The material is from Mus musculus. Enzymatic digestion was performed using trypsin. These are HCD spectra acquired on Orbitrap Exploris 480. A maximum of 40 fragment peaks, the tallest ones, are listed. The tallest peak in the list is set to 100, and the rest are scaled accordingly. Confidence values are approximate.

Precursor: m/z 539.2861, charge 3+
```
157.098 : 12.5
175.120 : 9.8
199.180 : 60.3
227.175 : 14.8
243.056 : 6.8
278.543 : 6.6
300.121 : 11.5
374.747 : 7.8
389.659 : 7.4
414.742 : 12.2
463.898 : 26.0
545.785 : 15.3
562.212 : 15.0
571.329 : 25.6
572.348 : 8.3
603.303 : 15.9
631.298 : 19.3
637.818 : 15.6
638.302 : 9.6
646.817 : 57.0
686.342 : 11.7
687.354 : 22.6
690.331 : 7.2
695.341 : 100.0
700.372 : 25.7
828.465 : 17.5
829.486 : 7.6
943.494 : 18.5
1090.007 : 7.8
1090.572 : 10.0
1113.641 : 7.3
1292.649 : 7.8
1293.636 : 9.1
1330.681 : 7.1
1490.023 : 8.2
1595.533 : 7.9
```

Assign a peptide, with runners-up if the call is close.
1) LLPSDFDKEGNRPK 0.99

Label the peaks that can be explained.
199.180 [a2]; 227.175 [b2]; 300.121 [internal PSD]; 414.742 [y7^2]; 463.898 [y12^3]; 545.785 [y9^2]; 562.212 [internal PSDFD]; 571.329 [y5]; 603.303 [y10^2]; 637.818 [y11-H2O^2]; 638.302 [y11-NH3^2]; 646.817 [y11^2]; 686.342 [y12-H2O^2]; 695.341 [y12^2]; 700.372 [y6]; 828.465 [y7]; 943.494 [y8]; 1090.572 [y9]